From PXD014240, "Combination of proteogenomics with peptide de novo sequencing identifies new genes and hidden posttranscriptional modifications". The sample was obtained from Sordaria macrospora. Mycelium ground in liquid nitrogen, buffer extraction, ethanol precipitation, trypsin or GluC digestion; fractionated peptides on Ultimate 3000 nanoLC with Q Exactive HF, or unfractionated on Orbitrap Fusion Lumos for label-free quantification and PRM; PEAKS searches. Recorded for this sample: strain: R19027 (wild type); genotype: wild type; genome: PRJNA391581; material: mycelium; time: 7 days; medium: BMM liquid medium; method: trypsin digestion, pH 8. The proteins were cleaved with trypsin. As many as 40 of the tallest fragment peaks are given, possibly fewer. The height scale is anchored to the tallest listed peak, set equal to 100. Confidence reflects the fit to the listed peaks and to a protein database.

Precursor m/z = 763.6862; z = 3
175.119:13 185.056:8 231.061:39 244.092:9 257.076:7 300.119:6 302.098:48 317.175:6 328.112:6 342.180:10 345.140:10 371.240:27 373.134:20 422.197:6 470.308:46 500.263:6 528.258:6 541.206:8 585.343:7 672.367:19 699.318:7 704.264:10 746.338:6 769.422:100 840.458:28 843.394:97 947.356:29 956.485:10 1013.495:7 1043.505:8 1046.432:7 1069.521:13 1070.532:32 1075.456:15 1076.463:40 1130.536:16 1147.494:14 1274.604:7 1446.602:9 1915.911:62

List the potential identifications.
[-17.0265]-QWDQYNEVLSSLPNQAEER
Certainty: very high, 99%

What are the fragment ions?
mz,ion
175.119,y1
422.197,y7^2+
541.206,b4
704.264,b5
746.338,y6
843.394,y7
947.356,b7
956.485,y8
1043.505,y9
1046.432,b8
1130.536,y10